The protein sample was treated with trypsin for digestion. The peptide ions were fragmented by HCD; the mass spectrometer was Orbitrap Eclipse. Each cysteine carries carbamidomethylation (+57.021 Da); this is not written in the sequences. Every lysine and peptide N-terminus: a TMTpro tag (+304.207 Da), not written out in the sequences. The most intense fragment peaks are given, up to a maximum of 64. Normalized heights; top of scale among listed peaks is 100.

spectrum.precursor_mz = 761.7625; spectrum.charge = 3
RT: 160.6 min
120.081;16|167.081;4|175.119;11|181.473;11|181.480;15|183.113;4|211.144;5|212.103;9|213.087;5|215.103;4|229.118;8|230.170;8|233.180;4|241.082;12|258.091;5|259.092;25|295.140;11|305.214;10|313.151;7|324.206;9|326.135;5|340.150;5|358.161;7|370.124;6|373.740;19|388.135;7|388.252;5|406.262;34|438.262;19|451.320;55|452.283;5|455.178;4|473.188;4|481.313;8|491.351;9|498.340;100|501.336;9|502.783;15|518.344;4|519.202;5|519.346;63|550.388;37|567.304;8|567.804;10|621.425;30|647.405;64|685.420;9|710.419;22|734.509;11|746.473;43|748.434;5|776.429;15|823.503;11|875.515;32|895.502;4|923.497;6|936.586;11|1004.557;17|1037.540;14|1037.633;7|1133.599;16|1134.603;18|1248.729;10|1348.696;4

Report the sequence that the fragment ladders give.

Precursor at m/z 761.7625 and 3+, hence neutral mass 2282.266 Da.

From a start of water plus a proton (19.018), the y ions read from the C-terminal end:
y1 451.320: +432.302 = K(+304.21)
y2 550.388: +99.068 = V
y3 621.425: +71.037 = A
y4 734.509: +113.084 = L/I
y6 936.586: +202.077 = a mass that would fit A + M, or D + S, or T + T
What remains between the final y ion and the whole peptide (MH+)? 1346.69 = a gap (residues unknown)

b series from the N-terminal end, starting value H+ (1.007):
b1 406.262: +405.255 = T with the terminal +304.21
b2 519.346: +113.084 = L/I
b3 647.405: +128.059 = Q
b4 746.473: +99.068 = V
b5 875.515: +129.042 = E
b6 1004.557: +129.042 = E
b7 1133.599: +129.042 = E

Joining the ladders at b 1133.599 and y 936.586: 214.10 = a mass that would fit D + V

Sequence with mass gaps: TLQVEEE[gap 214.10][gap 202.077]LAVK. I and L are not distinguished.

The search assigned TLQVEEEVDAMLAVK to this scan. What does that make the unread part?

VD accounts for the 214.10 gap (calc. 214.095).
AM accounts for the 202.077 gap (calc. 202.078).
Its calculated mass is 2282.269 Da, and the precursor gives 2282.266.

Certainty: near certain
Matched peaks: 451.320 (y1) | 550.388 (y2) | 621.425 (y3) | 734.509 (y4) | 936.586 (y6) | 406.262 (b1) | 519.346 (b2) | 647.405 (b3) | 746.473 (b4) | 875.515 (b5) | 1004.557 (b6) | 1133.599 (b7) | 501.336 (b2-H2O) | 491.351 (a2) | 215.103 (internal VD) | 229.118 (internal VE) | 241.082 (internal EE-H2O) | 259.092 (internal EE) | 340.150 (internal VEE-H2O) | 358.161 (internal VEE) | 370.124 (internal EEE-H2O) | 388.135 (internal EEE) | 473.188 (internal EEVD) | 305.214 (intact tag) | 1134.603 (b7 M+1)